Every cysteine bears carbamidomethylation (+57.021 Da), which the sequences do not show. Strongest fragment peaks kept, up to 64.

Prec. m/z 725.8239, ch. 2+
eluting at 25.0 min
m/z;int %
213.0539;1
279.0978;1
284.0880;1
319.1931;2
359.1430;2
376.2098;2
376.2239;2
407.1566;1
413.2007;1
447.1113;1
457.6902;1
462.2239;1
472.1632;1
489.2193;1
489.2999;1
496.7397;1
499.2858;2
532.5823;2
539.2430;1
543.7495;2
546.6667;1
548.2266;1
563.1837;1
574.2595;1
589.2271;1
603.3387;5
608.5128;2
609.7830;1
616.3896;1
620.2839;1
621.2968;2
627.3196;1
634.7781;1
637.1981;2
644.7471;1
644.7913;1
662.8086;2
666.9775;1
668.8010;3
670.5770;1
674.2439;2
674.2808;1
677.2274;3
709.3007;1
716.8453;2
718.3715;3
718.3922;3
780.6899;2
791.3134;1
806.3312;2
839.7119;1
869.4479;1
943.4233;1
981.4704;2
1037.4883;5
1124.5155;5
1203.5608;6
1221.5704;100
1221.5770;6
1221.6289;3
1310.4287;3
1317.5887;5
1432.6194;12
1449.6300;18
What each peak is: 319.1931: y_3 +ATK, 376.2239: y_4 +G, 489.2999: y_5 +L, 603.3387: y_6 +N, 718.3715: y_7 +D, 1037.4883: y_10 +GDF, 1124.5155: y_11 +S, 1221.5770: y_12 +P, 668.8010: y_13^2 +D, 1203.5608: y_12-18, 213.0539: b_2-17
Leading candidate: NDPSGDFDNLGATK
Probability: 99%
PTMs: none | Molecular formula: C60H91N17O25 | Calculated mass: 1449.6372 Da | Species: Caulobacter vibrioides | Termini: one end was not made by the enzyme

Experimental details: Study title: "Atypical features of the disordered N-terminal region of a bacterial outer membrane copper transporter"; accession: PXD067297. The sample was sourced from Caulobacter vibrioides NA1000. Conditions of this sample: strain: NA1000; medium: PYE. Peptides were generated by digestion with trypsin. Measurements were performed with timsTOF Pro as the instrument.